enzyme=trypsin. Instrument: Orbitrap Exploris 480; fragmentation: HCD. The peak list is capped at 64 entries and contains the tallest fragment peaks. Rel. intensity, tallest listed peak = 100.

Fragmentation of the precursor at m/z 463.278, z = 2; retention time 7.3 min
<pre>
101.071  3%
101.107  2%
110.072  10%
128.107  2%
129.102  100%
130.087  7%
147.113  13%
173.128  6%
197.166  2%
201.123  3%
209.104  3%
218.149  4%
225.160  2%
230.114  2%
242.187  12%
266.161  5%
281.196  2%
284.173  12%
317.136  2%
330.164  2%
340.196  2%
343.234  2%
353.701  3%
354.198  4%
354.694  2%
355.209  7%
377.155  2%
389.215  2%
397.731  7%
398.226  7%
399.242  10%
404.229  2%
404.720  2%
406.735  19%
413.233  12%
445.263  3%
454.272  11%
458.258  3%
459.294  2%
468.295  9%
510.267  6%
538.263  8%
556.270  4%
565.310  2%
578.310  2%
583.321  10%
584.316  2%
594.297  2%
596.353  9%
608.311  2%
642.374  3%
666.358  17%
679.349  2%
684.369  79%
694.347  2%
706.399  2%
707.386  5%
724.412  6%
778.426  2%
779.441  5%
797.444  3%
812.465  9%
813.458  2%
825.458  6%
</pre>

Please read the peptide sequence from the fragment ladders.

Converting the precursor at m/z 463.278 (2+) to neutral mass gives 924.541 Da.

For the y series, read from the C-terminus and start from water plus a proton (19.018):
y1 147.113: +128.095 = K
y2 284.173: +137.060 = H
y3 355.209: +71.036 = A
y4 468.295: +113.086 = L/I
y5 583.321: +115.026 = D
y6 684.369: +101.048 = T
y7 812.465: +128.096 = K
Remaining mass between the last y ion and MH+: 113.08 = L/I

b ions read from the N-terminal end; the starting point is a proton (1.007):
b2 242.187: +241.180 = possibly K + L/I (order not shown)
b3 343.234: +101.047 = T
b4 458.258: +115.024 = D
b ion 779.441: +321.183 = a gap (residues unknown)
From the last b ion to the whole peptide (MH+ - H2O): 128.10 = K

The spectrum matches LKTDIAHK, whose calculated mass is 924.539 Da. Caveat: nothing in these steps tells L from I.

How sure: 0.99
Identified fragments:
101.107 imm. K
110.072 imm. H
129.102 y1-H2O
130.087 y1-NH3
147.113 y1
209.104 internal AH
225.160 b2-NH3
242.187 b2
266.161 y2-H2O
284.173 y2
330.164 internal TDI
343.234 b3
355.209 y3
397.731 y7-H2O 2+
398.226 y7-NH3 2+
406.735 y7 2+
454.272 precursor-H2O 2+
458.258 b4
468.295 y4
565.310 y5-H2O
583.321 y5
666.358 y6-H2O
684.369 y6
779.441 b7
812.465 y7